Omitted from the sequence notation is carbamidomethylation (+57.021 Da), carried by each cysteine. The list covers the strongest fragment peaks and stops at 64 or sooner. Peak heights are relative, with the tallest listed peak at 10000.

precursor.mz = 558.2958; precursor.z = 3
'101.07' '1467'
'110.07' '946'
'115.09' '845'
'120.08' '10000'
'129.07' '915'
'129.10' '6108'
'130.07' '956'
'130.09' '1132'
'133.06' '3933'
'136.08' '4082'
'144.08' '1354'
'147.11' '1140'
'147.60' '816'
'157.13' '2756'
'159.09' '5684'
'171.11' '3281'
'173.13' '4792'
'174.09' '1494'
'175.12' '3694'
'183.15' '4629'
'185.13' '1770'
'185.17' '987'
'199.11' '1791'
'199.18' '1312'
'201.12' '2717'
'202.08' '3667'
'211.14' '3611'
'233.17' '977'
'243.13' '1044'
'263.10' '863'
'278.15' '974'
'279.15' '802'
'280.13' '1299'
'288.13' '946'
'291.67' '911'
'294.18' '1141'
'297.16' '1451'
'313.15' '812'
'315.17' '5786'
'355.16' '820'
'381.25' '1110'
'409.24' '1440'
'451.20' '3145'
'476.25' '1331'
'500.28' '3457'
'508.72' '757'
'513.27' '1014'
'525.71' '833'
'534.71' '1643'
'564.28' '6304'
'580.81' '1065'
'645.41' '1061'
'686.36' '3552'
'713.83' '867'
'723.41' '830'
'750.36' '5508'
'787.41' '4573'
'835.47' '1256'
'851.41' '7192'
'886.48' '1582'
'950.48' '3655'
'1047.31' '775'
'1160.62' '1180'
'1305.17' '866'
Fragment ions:
- y1+ +R, 175.12
- y3+ +M(ox)E, 451.20
- y4+ +L, 564.28
- y5+ +W, 750.36
- y6+ +T, 851.41
- y7+ +V, 950.48
- y9+ +PI, 1160.62
- y9++, 580.81
- b2+ +NS, 202.08
- b3+ +L, 315.17
- b5+ +PT, 513.27
- b7+ +PI, 723.41
- y4-CH4SO+, 500.28
- y5-CH4SO+, 686.36
- y6-CH4SO+, 787.41
- y7-CH4SO+, 886.48
- b3-H2O+, 297.16
- a2+, 174.09
- internal-LPTP, 409.24
- immonium W, 159.09
Best hit: NSLPTPIVTWLM(ox)ER
ID confidence: very strong, 99%
Could also be: -
Chemical formula: C75H121N19O22S
Monoisotopic mass: 1671.8654 Da
Error: +0.1 ppm
Intensity explained: 45%
Bonds covered: 9 of 13
From protein: Flavin-containing monooxygenase 1 (FMO1, Q01740)
Neutral mass: 1671.866 Da

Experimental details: The sample derives from Homo sapiens. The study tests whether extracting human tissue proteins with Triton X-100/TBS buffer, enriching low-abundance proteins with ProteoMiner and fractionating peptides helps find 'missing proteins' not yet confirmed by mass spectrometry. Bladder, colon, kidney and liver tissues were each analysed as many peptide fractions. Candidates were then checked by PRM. Experimental condition: material: kidney tissue; method: LC-MS/MS, Q Exactive HF. The protease used was trypsin. Peptides were fragmented with HCD.